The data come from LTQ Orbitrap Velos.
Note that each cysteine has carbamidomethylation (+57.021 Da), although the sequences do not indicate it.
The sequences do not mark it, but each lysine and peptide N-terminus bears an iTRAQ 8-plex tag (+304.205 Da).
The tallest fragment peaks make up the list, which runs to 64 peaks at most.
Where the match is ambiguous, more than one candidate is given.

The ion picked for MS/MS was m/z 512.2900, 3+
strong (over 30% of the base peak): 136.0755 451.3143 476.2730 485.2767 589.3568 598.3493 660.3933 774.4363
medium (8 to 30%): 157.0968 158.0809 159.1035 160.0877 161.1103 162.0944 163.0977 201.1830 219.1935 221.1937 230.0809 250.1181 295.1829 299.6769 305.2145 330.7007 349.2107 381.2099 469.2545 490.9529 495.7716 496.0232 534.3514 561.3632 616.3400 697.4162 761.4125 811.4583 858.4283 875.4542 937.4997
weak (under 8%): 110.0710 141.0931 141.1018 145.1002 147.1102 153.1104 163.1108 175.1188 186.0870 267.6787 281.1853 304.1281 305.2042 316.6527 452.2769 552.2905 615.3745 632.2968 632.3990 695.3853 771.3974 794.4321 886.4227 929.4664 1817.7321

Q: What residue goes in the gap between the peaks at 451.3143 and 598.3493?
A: Delta = 147.0350; match: methionine (M) with oxidation (residue mass 147.0354).

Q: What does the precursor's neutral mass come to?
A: With 1.00728 as the proton mass, (m/z − 1.00728) × 3 = 1533.848 Da.

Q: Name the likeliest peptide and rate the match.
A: GNIANYM(ox)K - high

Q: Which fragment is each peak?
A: 136.0755: imm Y, 186.0870: internal AN, 267.6787: y(2)-CH4SO++, 299.6769: y(2)++, 305.2145: whole tag, 349.2107: y(3)-CH4SO++, 381.2099: y(3)++, 451.3143: y(1), 476.2730: b(2), 490.9529: p-CH4SO+++, 534.3514: y(2)-CH4SO, 561.3632: a(3), 589.3568: b(3), 598.3493: y(2), 632.3990: a(4), 660.3933: b(4), 697.4162: y(3)-CH4SO, 761.4125: y(3), 774.4363: b(5), 811.4583: y(4)-CH4SO, 858.4283: y(4)-NH3, 875.4542: y(4), 929.4664: y(5)-NH3, 937.4997: b(6)

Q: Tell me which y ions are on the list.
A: y1, y2, y3 and y4.

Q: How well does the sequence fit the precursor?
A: theoretical_mz=512.2884; error=+3.1 ppm.

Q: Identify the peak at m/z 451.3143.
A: m/z 451.3143 = y(1); the last residue (K), charge 1+.